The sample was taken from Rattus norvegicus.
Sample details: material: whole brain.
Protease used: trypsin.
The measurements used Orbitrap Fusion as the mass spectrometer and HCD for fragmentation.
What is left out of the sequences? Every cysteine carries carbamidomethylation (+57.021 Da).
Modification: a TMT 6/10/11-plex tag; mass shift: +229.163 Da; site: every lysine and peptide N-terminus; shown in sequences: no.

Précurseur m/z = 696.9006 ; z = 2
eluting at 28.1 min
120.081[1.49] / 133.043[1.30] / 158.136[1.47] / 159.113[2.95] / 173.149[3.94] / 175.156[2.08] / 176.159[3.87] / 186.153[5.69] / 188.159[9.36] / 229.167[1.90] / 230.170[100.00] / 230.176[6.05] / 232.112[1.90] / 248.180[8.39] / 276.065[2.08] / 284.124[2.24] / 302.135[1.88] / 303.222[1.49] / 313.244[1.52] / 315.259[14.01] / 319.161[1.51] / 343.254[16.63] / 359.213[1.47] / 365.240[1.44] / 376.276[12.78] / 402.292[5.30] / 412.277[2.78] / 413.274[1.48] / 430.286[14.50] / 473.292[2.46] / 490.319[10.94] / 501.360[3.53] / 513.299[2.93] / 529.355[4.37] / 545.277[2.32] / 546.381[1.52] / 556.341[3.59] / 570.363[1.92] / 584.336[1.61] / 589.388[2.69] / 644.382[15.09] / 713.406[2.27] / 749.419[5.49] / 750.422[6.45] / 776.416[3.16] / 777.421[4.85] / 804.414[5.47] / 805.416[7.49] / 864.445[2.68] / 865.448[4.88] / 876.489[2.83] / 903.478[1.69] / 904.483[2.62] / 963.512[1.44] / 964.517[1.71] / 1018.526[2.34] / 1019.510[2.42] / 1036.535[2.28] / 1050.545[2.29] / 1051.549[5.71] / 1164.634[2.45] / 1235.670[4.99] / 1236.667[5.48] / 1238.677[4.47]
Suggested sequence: LSVDCVNK
Probability: 0.99
PTMs: only the fixed ones | Chemical formula: C54[13C]8H107N13[15N]2O18S | Intensity explained: 63% | Bond coverage: 7 of 7 | Protein match: Synaptoporin (Synpr, P22831) | Observed mass: 1391.787 Da
Assigned peaks:
376.276 y1
490.319 y2
589.388 y3
749.419 y4
864.445 y5
963.512 y6
1050.545 y7
343.254 b1
430.286 b2
529.355 b3
644.382 b4
804.414 b5
903.478 b6
473.292 y2-NH3
412.277 b2-H2O
315.259 a1
402.292 a2
501.360 a3
776.416 a5
284.124 internal SVD-H2O
302.135 internal SVD
133.043 immonium C(cam)
230.170 intact tag
964.517 y6 iso1